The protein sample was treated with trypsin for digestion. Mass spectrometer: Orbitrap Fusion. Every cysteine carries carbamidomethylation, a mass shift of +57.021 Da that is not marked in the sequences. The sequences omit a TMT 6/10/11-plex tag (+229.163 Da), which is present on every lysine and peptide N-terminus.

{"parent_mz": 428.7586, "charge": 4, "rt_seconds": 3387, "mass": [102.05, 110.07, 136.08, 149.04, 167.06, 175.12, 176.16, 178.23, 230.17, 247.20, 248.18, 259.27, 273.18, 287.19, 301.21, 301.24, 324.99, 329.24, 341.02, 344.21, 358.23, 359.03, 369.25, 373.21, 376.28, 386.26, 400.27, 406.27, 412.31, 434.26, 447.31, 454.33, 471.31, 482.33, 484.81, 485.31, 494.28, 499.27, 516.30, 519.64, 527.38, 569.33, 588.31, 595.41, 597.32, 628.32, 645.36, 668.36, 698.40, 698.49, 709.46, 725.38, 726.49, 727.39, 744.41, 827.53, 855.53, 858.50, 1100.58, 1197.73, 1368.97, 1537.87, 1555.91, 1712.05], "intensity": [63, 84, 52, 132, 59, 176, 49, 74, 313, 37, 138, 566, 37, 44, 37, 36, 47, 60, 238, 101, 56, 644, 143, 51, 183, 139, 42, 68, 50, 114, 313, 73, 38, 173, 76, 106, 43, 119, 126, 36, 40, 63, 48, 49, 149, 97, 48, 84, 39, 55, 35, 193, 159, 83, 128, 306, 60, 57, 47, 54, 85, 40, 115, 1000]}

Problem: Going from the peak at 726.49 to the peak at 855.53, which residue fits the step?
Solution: The spacing of 129.04 matches glutamate (E), whose residue mass is 129.04.

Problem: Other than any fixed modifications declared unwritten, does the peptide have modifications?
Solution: Nope.

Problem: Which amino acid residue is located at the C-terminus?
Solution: That is arginine (R).

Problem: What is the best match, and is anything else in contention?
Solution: RLLNEIVENARR (confidence 99%)

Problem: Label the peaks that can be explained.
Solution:
Imm-E: 102.05
y1: 175.12
intact tag: 230.17
b2-NH3: 482.33
b6^2: 484.81
y4-NH3: 499.27
y4: 516.30
b3-NH3: 595.41
y5-NH3: 628.32
a4: 698.49
b4-NH3: 709.46
b4: 726.49
y6-NH3: 727.39
y6: 744.41
a5: 827.53
b5: 855.53
y9: 1100.58